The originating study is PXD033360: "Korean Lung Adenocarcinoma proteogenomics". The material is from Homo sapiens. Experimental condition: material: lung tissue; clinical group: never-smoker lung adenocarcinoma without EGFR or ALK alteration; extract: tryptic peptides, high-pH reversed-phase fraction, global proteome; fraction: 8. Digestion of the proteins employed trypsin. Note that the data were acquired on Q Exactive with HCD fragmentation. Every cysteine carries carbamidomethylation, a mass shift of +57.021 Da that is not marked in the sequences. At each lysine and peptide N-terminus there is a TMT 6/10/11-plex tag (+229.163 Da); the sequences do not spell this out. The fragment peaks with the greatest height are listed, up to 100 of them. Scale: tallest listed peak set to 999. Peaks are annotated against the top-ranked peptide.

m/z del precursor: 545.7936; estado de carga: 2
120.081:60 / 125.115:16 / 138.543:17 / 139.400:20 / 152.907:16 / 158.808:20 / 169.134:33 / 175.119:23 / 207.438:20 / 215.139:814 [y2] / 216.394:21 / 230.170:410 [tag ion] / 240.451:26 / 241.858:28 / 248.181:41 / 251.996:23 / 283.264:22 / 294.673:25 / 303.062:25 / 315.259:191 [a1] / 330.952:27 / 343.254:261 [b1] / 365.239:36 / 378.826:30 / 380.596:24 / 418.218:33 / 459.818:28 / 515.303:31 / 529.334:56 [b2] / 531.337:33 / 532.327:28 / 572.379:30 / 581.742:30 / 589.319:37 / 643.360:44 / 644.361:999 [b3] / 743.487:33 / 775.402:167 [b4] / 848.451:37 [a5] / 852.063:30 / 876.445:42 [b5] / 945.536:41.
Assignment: IWDMTPV
Estimated confidence: moderate, 75%
Other contenders: LWDMTPV, very low, 10%; something else, very low, 15%
Precursor neutral mass: 1089.573 Da